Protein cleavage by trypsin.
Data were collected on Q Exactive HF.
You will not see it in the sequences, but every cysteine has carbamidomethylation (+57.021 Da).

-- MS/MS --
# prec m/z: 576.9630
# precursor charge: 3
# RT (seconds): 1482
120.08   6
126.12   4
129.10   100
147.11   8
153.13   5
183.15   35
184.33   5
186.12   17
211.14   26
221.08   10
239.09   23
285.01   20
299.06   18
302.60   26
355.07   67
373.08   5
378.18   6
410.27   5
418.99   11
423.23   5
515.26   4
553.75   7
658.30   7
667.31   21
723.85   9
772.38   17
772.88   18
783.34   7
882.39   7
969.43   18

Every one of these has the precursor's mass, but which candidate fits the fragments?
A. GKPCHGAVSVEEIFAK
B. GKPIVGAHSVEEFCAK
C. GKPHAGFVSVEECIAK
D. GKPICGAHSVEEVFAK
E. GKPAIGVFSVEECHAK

B fits best.

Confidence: 99%
Explained peaks:
147.11 y1
378.18 y3
783.34 y6
882.39 y7
969.43 y8
553.75 y9^2
667.31 y12^2
723.85 y13^2
772.38 y14^2
515.26 y14^3
186.12 b2
129.10 y1-H2O
120.08 imm F
772.88 y14^2 isotope